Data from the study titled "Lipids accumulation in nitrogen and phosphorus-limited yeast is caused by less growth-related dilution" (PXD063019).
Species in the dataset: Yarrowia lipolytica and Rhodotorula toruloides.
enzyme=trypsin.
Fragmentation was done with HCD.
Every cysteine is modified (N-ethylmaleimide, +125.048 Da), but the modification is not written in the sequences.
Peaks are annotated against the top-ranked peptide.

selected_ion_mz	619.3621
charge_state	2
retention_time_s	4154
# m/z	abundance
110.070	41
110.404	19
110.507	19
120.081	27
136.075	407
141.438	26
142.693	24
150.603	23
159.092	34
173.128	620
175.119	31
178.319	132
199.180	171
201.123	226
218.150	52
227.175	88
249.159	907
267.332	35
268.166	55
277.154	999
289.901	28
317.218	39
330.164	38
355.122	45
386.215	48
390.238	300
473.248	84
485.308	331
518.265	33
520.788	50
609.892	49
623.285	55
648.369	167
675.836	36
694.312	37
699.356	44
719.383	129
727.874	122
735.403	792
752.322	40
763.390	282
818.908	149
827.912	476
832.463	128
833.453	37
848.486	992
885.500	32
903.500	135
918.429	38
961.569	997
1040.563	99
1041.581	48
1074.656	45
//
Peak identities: b2 (277.15), y9 (961.57), y8 (848.49), a2 (249.16), y7 (735.40), Imm-Y (136.08), y5 (485.31), b3 (390.24), y2-NH3 (201.12), LI-CO internal (199.18), y6 (648.37), b8-H2O (903.50), b7-H2O (832.46), LI internal (227.18), PAV internal (268.17), y2 (218.15), y10 (1074.66), y3 (317.22)
Top candidate: YLILSYPAVAK (very high)
Modified residues: none
Elemental formula: C61H96N12O15
Calculated monoisotopic mass: 1236.7118 Da
Mass error: -1.7 ppm
Share of listed intensity explained: 69%
Cleavages seen: 8 of 10
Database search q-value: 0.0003
Observed mass: 1236.710 Da
Order taken from the database: P7-A8, A10-K11